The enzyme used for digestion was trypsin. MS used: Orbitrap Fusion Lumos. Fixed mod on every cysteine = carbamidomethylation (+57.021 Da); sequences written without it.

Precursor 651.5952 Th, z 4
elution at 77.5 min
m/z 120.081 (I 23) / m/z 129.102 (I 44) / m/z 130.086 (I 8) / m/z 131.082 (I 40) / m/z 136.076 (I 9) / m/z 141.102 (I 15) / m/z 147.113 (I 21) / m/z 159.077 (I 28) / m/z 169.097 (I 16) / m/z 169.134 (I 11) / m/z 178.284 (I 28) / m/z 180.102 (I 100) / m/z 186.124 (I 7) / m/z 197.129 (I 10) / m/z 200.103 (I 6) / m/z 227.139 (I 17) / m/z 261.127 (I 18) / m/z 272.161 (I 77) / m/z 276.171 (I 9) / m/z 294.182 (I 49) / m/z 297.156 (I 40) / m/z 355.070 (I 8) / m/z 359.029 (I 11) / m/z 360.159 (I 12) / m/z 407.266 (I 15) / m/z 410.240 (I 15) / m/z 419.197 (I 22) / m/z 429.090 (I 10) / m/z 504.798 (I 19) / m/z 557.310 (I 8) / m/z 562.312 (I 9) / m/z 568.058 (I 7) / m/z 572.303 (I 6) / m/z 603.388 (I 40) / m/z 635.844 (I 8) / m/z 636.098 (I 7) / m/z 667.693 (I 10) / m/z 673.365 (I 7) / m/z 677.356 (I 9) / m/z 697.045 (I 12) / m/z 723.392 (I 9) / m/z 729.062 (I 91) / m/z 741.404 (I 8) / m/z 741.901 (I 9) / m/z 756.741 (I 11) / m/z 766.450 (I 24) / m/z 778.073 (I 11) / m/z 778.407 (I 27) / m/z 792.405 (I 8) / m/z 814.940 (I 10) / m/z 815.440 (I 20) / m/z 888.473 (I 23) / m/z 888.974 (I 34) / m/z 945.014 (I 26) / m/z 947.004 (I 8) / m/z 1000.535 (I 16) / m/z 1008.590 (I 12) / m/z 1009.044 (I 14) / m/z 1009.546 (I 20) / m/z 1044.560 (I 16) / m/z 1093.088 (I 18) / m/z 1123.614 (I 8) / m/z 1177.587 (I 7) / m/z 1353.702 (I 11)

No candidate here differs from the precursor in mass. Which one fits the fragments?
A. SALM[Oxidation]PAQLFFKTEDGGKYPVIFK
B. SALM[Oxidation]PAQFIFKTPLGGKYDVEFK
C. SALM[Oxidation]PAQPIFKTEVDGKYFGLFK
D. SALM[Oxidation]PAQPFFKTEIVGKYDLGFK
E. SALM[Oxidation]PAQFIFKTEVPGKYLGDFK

Option A.

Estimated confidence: 99%
Fragment ions:
120.081 → immonium F
129.102 → y1-H2O
130.086 → y1-NH3
131.082 → a2
136.076 → immonium Y
141.102 → internal-PA-CO
147.113 → y1
159.077 → b2
169.097 → internal-PA
169.134 → internal-PV-CO
186.124 → internal-GK
197.129 → internal-PV
200.103 → internal-AQ
261.127 → internal-LM[Oxidation]
272.161 → b3
276.171 → y2-H2O
294.182 → y2
297.156 → internal-PAQ
407.266 → y3
410.240 → internal-PAQL
419.197 → b4
504.798 → y9 2+
557.310 → internal-PAQLF
562.312 → y10 2+
603.388 → y5
677.356 → y12 2+
729.062 → y19 3+
741.404 → y13 2+
741.901 → y13 2+ isotope
766.450 → y6
778.073 → y20 3+
778.407 → y20 3+ isotope
814.940 → y14 2+
815.440 → y14 2+ isotope
888.473 → y15 2+
888.974 → y15 2+ isotope
945.014 → y16 2+
1000.535 → y17-NH3 2+
1008.590 → y9
1009.044 → y17 2+
1009.546 → y17 2+ isotope
1044.560 → y18 2+
1093.088 → y19 2+
1123.614 → y10
1353.702 → y12